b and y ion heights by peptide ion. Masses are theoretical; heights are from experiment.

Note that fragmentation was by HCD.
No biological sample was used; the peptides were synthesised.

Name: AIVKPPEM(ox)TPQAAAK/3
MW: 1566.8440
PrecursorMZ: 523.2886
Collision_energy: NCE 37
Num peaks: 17
147.113 25 y_1
185.128 22 b_2
218.150 14 y_2
289.187 6 y_3
293.171 2 y_6++
343.695 2 y_7++
360.224 7 y_4
530.261 15 y_10++
578.787 100 y_11++
585.336 24 y_6
642.834 6 y_12++
686.383 9 y_7
692.369 3 y_13++
735.440 3 b_7
833.419 4 y_8
1059.514 9 y_10
1156.567 9 y_11

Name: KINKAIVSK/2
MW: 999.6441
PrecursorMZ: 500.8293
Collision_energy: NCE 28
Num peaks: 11
147.113 100 y_1
234.145 44 y_2
242.186 15 b_2
333.213 18 y_3
380.240 8 y_7++
436.782 15 y_8++
517.334 11 y_5
645.429 7 y_6
759.472 67 y_7
854.546 28 b_8
872.556 48 y_8

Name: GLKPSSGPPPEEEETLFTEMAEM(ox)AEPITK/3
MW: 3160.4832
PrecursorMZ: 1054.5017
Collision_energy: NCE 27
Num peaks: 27
147.113 9 y_1
242.150 3 b_5++
248.160 23 y_2
458.297 100 y_4
570.325 4 b_6
587.340 10 y_5
627.346 6 b_7
658.377 14 y_6
768.365 11 b_15++
805.412 14 y_7
821.452 3 b_9
824.907 7 b_16++
934.455 27 y_8
948.965 6 b_18++
1005.492 34 y_9
1013.486 8 b_19++
1047.547 5 b_11
1114.525 5 b_21++
1136.533 26 y_10
1219.553 5 y_21++
1265.575 17 y_11
1305.632 5 b_13
1352.604 5 b_25++
1366.623 19 y_12
1434.675 6 b_14
1513.691 14 y_13
1648.807 6 b_16

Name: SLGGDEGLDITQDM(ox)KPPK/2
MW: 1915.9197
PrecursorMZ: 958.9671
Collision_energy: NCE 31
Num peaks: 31
147.113 4 y_1
201.123 13 b_2
244.166 23 y_2
258.145 3 b_3
315.166 3 b_4
341.218 100 y_3
430.193 10 b_5
469.313 9 y_4
559.236 5 b_6
594.800 3 y_10++
616.257 5 b_7
616.349 14 y_5
679.853 10 y_12++
729.341 7 b_8
731.376 9 y_6
744.374 8 y_13++
801.888 4 y_14++
830.398 7 y_15++
844.368 17 b_9
858.909 27 y_16++
859.434 22 y_7
915.451 5 y_17++
957.452 4 b_10
960.482 34 y_8
1058.500 3 b_11
1073.566 21 y_9
1188.593 31 y_10
1358.698 15 y_12
1487.741 3 y_13
1576.716 2 b_15
1716.811 6 y_16

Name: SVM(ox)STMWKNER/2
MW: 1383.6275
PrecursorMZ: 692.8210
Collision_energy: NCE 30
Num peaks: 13
175.119 30 y_1
187.108 31 b_2
334.143 19 b_3
418.204 27 y_3
526.253 11 y_8++
546.299 26 y_4
599.771 100 y_9++
649.305 10 y_10++
732.379 57 y_5
863.419 47 y_6
964.467 25 y_7
1051.499 73 y_8
1198.534 24 y_9

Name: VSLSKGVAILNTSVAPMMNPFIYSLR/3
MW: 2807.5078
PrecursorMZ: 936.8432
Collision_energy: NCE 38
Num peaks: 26
175.119 38 y_1
187.108 11 b_2
288.203 5 y_2
371.727 2 b_8++
375.235 16 y_3
387.224 3 b_4
428.269 3 b_9++
448.255 3 y_7++
484.811 3 b_10++
515.319 4 b_5
538.298 20 y_4
541.832 3 b_11++
572.340 9 b_6
651.382 10 y_5
671.409 13 b_7
742.446 19 b_8
798.451 7 y_6
855.530 42 b_9
895.504 59 y_7
968.614 19 b_10
1009.547 26 y_8
1140.587 19 y_9
1271.628 9 y_10
1368.680 100 y_11
1439.717 27 y_12
1538.786 4 y_13

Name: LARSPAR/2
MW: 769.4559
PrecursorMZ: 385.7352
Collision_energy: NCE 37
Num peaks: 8
175.119 100 y_1
185.128 8 b_2
329.193 5 y_6++
341.230 7 b_3
343.209 16 y_3
428.262 10 b_4
430.241 28 y_4
596.352 5 b_6

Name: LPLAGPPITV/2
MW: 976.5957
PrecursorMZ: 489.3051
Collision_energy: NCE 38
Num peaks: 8
118.086 51 y_1
211.144 100 b_2
219.134 59 y_2
324.228 10 b_3
395.265 12 b_4
452.287 68 b_5
549.340 34 b_6
646.392 25 b_7

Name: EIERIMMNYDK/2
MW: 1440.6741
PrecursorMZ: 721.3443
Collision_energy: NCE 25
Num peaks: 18
147.113 61 y_1
262.140 56 y_2
425.203 27 y_3
509.246 4 b_8++
528.278 6 b_4
535.760 19 y_8++
539.246 27 y_4
600.281 4 y_9++
641.362 5 b_5
648.292 4 b_10++
656.823 30 y_10++
670.286 21 y_5
772.402 33 b_6
801.327 7 y_6
903.443 39 b_7
1017.486 47 b_8
1180.549 39 b_9
1295.576 100 b_10

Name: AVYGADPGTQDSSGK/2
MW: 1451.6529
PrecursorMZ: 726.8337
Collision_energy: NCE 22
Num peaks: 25
147.113 2 y_1
171.113 11 b_2
204.134 3 y_2
291.166 2 y_3
334.176 12 b_3
378.198 3 y_4
391.198 9 b_4
438.707 5 y_9++
462.235 13 b_5
493.225 4 y_5
496.220 3 y_10++
560.249 2 y_12++
577.262 31 b_6
621.284 3 y_6
641.781 100 y_13++
691.315 4 y_14++
722.332 6 y_7
731.336 2 b_8
779.353 5 y_8
876.406 79 y_9
960.442 3 b_10
991.433 25 y_10
1062.470 8 y_11
1119.491 23 y_12
1282.555 11 y_13

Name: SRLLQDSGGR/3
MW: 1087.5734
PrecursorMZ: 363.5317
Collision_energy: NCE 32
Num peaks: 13
175.119 51 y_1
188.601 5 y_4++
232.140 20 y_2
235.658 2 b_4++
244.140 82 b_2
289.162 75 y_3
357.224 97 b_3
376.194 100 y_4
470.309 79 b_4
491.221 67 y_5
598.367 12 b_5
619.279 6 y_6
713.394 16 b_6

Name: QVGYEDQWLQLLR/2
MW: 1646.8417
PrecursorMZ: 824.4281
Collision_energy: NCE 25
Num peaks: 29
175.119 52 y_1
228.134 58 b_2
285.156 16 b_3
288.203 42 y_2
401.287 59 y_3
448.219 12 b_4
478.787 1 y_7++
529.346 85 y_4
536.301 1 y_8++
577.262 10 b_5
600.822 2 y_9++
642.430 64 y_5
682.354 6 y_10++
692.289 12 b_6
710.865 11 y_11++
760.399 10 y_12++
820.347 4 b_7
828.509 62 y_6
956.568 35 y_7
1006.427 4 b_8
1071.595 63 y_8
1119.510 7 b_9
1200.637 56 y_9
1247.569 4 b_10
1360.653 3 b_11
1363.700 13 y_10
1420.722 100 y_11
1473.737 3 b_12
1519.790 3 y_12